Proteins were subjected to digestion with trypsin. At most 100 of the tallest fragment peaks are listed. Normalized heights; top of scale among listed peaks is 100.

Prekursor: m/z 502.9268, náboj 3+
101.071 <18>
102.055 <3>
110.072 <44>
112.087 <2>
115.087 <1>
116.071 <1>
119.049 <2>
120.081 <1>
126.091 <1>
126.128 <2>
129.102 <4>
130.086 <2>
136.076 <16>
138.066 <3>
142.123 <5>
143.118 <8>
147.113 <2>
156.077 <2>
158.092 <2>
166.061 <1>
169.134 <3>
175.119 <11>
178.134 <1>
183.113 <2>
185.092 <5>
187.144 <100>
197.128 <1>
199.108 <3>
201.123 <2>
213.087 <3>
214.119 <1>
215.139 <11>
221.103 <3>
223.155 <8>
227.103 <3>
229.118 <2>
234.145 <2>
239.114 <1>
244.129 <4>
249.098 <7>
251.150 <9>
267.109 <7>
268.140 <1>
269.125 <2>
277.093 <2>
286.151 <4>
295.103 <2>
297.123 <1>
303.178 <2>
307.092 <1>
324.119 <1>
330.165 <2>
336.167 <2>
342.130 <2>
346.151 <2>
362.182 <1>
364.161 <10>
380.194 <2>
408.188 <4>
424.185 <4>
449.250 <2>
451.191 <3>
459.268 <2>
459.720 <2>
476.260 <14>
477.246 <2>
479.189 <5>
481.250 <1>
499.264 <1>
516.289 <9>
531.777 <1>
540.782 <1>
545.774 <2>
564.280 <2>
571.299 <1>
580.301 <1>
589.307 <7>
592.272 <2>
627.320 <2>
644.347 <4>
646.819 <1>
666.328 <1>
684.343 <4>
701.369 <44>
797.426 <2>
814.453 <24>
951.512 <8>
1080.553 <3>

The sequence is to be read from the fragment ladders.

Precursor m/z = 502.9268, charge = 3+, neutral mass = 1505.759 Da.

y fragments, read from the C-terminus, starting with one water and one proton (19.018):
y1 175.119: +156.101 = R
y2 303.178: +128.059 = Q
y? 459.268: +156.090 = a gap that may be R, or G + V (this step gives no order)
y? 516.289: +57.021 = G
y? 644.347: +128.058 = Q
y? 701.369: +57.022 = G
y? 814.453: +113.084 = L/I
y? 951.512: +137.059 = H
y? 1080.553: +129.041 = E
Subtract the last y ion from the whole peptide (MH+): 426.21 = a gap (residues unknown)

Reading the b ions from the N-terminus, with a proton (1.007) as the start:
b2 215.139: +214.132 = a gap that may be L/I + T (this step gives no order)
b3 330.165: +115.026 = D

From b 330.165, y 1080.553 and the neutral mass: 97.06 = P

So far the sequence reads [gap 214.132]DPEHLGQG[gap 156.090]QR, with masses in place of the unread parts. L stands for leucine or isoleucine, which have the same mass.

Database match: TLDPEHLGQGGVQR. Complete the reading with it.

- TL: calculated 214.132, observed 214.132
- GV: calculated 156.090, observed 156.090
Total: 1505.759 Da calculated, 1505.759 Da from the precursor.

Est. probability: 99%
Peak assignments:
187.144 → a2
701.369 → y7
110.072 → Imm-H
814.453 → y8
101.071 → Imm-Q
476.260 → y9(2+)
175.119 → y1
215.139 → b2
364.161 → int PEH
516.289 → y5
251.150 → int HL
223.155 → int HL-28
951.512 → y9
267.109 → int EH
249.098 → int EH-18
589.307 → y11(2+)
185.092 → int DP-28
479.189 → int DPEH
644.347 → y6
684.343 → y7-17
286.151 → y2-17
199.108 → int PE-28
227.103 → int PE
102.055 → Imm-E
213.087 → int DP
1080.553 → y10
201.123 → int LD-28
303.178 → y2
229.118 → int LD
158.092 → y1-17
459.268 → y4
342.130 → int DPE
627.320 → y6-17
797.426 → y8-17
112.087 → Imm-R-17
380.194 → int EHL
346.151 → int PEH-18
477.246 → int PEHL
330.165 → b3
540.782 → y10(2+)
531.777 → y10-18(2+)
324.119 → int DPE-18
646.819 → y12(2+)
580.301 → y11-18(2+)
214.119 → int GGV
499.264 → y5-17
197.128 → b2-18
362.182 → int EHL-18
239.114 → int EH-28